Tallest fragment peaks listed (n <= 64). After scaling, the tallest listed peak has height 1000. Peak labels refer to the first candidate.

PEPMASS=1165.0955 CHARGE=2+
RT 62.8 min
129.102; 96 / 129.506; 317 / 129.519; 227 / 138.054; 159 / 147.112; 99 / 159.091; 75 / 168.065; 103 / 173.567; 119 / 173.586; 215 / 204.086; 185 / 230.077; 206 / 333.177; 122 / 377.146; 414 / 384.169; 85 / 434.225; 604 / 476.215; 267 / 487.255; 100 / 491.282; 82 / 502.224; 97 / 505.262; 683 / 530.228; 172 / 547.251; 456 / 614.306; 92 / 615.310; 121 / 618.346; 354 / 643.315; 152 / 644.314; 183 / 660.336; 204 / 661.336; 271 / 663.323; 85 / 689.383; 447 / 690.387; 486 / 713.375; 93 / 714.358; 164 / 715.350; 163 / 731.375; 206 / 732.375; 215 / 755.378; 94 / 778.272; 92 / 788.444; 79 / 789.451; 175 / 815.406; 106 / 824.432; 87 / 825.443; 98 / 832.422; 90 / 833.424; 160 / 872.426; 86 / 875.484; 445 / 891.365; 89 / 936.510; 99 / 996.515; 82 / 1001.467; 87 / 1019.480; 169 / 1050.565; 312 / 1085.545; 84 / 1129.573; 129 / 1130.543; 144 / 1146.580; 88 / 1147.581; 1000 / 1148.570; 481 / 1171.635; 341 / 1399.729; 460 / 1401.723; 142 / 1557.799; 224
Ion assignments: 129.10 [y1-H2O] | 147.11 [y1] | 159.09 [Imm-W] | 384.17 [b3-H2O] | 491.28 [y5] | 755.38 [b7-NH3] | 875.48 [y9] | 1171.64 [y12] | 1399.73 [y14] | 1557.80 [y16]
Call: WTNLGTVGTPMPAQPSTVSSGLK
Posterior probability: 0.90
Precursor error: -0.8 ppm; Intensity explained: 15%; Backbone bonds with an ion: 6 of 22; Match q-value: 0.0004; Protein match: Amyloid beta A4 precursor protein-binding family B member 1-interacting protein (Apbb1ip, Q8R5A3); Location: 443-465; Taxon: Mus musculus; Order not shown by the fragments: W1-V7, G8-T9, P10-M11, P12-Q14, P15-V18, S19-L22

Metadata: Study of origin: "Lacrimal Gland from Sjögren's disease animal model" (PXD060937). The sample originates from Mus musculus. The study compares the lacrimal gland proteome of a mouse model of Sjögren's disease and aqueous-deficient dry eye with wild-type control mice. Lacrimal glands from 38-week-old male NOD-derived NOR/LtJ mice and age- and sex-matched BALB/c controls were analysed by label-free quantitative proteomics. Proteolysis was carried out with trypsin. These are HCD spectra acquired on Orbitrap Fusion ETD.